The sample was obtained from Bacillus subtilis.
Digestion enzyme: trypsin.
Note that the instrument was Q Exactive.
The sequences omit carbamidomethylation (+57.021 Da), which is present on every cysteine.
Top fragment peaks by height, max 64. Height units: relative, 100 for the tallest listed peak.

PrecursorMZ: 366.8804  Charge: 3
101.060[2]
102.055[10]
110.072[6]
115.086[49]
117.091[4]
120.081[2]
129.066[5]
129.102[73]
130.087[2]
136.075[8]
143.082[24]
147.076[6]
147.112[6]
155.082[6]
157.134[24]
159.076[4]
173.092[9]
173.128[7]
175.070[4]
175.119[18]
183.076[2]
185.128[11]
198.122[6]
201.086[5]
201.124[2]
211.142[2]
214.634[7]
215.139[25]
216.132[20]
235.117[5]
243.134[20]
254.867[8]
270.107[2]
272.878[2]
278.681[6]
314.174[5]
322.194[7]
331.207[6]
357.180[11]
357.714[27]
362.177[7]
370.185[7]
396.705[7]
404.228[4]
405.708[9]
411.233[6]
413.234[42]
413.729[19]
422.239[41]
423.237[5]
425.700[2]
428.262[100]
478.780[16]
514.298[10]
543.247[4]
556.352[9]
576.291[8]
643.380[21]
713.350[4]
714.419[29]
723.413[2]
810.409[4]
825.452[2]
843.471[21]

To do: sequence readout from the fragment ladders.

The precursor is at m/z 366.8804, its charge is 3+, and its neutral mass is 1097.619 Da.

Start at 19.018 (water plus a proton) and follow the y series from the C-terminus:
y1 175.119: +156.101 = R
y 331.207: +156.088 = a gap consistent with R, or G + V
y 428.262: +97.055 = P
y 556.352: +128.090 = K
y 643.380: +87.028 = S
y 714.419: +71.039 = A
y 843.471: +129.052 = E
How far from the last y ion to MH+? 255.16 = a gap consistent with R + V

The b ladder begins at 1.007 (a proton) and is read from the N-terminus:
b2 143.082: +142.075 = possibly A + A
b 825.452: +682.370 = an unassigned stretch
What remains between the final b ion and the whole peptide (MH+, less water)? 255.16 = a gap consistent with R + V

Joining the ladders at b 143.082 and y 843.471: 113.08 = L/I
Joining the ladders at b 825.452 and y 331.207: 57.03 = G
Joining the ladders at b 825.452 and y 175.119: 99.06 = V

What the steps support is [142.075]LEASKPGVR; they leave the rest open. Each L may be isoleucine.

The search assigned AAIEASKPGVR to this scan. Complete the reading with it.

- AA: calculated 142.074, observed 142.075
Total: 1097.619 Da calculated, 1097.619 Da from the precursor.

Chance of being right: 0.99
Peak identities: 428.262 [y4+], 115.086 [a2+], 413.234 [b9++], 422.239 [y8++], 714.419 [y7+], 357.714 [y7++], 215.139 [IE-CO internal], 143.082 [b2+], 157.134 [AI-CO internal], 643.380 [y6+], 843.471 [y8+], 243.134 [IE internal], 216.132 [SK internal], 413.729 [y8-NH3++], 175.119 [y1+], 478.780 [y9++], 185.128 [AI internal], 514.298 [y10++], 102.055 [Imm-E], 173.092 [EA-CO internal], 556.352 [y5+], 322.194 [y6++], 214.634 [y4++], 198.122 [SK-H2O internal], 278.681 [y5++], 155.082 [PG internal], 331.207 [y3+], 411.233 [y4-NH3+], 201.086 [EA internal], 159.076 [AS internal], 404.228 [b9-H2O++], 183.076 [EA-H2O internal], 825.452 [b9+]